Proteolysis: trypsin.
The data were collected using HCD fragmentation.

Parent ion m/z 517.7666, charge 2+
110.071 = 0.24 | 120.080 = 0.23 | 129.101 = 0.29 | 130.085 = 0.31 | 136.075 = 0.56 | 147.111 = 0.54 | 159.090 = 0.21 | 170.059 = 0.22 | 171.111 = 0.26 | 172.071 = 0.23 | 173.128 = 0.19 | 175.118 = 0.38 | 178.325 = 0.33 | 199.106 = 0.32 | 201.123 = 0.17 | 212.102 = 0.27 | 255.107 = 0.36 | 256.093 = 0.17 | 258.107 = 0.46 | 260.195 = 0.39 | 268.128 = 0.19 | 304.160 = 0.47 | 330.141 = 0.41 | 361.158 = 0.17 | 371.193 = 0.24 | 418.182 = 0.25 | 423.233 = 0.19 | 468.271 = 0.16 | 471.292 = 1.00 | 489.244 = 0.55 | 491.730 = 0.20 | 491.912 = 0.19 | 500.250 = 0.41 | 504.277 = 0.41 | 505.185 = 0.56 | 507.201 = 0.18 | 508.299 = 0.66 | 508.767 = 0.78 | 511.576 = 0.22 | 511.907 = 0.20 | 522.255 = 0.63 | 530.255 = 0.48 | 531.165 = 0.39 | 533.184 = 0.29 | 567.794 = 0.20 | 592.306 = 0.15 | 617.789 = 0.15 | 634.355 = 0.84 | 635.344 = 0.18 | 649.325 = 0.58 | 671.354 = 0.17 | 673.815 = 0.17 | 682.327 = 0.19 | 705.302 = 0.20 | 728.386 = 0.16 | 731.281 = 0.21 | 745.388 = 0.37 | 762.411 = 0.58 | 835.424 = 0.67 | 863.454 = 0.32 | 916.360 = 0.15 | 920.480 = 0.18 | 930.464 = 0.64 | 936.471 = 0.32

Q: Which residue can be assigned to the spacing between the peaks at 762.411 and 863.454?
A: The residue mass of threonine (T) is 101.048, which matches the gap of 101.043.

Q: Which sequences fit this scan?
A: NGTQYPNIK
Confidence in the match: high, 99%

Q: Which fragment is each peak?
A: 147.111: y1 +K | 260.195: y2 +I | 471.292: y4 +PN | 634.355: y5 +Y | 762.411: y6 +Q | 863.454: y7 +T | 920.480: y8 +G | 172.071: b2 +NG | 129.101: y1-H2O | 130.085: y1-NH3 | 745.388: y6-NH3 | 423.233: y7-H2O++ | 255.107: b3-H2O | 256.093: b3-NH3 | 508.767: p-H2O++ | 136.075: imm Y

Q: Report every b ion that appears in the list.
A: b2.

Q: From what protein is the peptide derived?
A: histidine--tRNA ligase (AAT19DRAFT_8575, A0A2T0AHM0, Rhodotorula toruloides), residues 175 to 183 (shared; other genes: 3).

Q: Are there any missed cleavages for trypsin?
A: The peptide contains none.